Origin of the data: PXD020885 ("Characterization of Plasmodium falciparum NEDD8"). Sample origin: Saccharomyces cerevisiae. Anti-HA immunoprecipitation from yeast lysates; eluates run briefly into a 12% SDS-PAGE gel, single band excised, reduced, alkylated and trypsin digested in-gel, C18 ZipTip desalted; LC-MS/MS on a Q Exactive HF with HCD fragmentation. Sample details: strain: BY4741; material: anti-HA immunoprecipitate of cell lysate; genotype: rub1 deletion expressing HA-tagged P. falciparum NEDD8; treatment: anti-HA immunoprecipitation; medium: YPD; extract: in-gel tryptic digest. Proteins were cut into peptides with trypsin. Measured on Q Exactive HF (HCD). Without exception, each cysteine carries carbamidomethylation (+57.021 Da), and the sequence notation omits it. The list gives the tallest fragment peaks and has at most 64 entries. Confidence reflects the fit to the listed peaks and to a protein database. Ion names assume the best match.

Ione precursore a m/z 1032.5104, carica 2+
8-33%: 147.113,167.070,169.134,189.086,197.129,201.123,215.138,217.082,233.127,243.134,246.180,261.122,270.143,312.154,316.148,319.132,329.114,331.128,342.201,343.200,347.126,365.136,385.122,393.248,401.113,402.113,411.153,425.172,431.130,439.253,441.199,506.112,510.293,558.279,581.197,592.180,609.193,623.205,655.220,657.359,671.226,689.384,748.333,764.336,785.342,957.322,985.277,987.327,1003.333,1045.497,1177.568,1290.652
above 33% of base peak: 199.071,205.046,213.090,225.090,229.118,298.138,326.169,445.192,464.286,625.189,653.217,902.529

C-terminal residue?
Lysine, i.e. K.

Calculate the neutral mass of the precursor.
That works out to 2063.006 Da: (m/z − 1.00728) × 2.

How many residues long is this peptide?
Residue count: 18.

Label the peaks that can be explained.
147.113 y1
246.180 y2
393.248 y3
464.286 y4
902.529 y8
1290.652 y11
217.082 b2
316.148 b3
445.192 b4
558.279 b5
689.384 y6-NH3
199.071 b2-H2O
298.138 b3-H2O
189.086 a2
312.154 int(DPV)
326.169 int(PVE)
342.201 int(VEL)
439.253 int(PVEI)
441.199 int(DPVE)
510.293 int(PVEIA)
657.359 int(PVEIAF)

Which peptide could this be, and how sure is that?
DTVELESLCDPVEIAFVK
Conf.: almost certain, 99%

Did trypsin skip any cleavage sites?
No, none.

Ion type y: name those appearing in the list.
y1, y2, y3, y4, y8 and y11.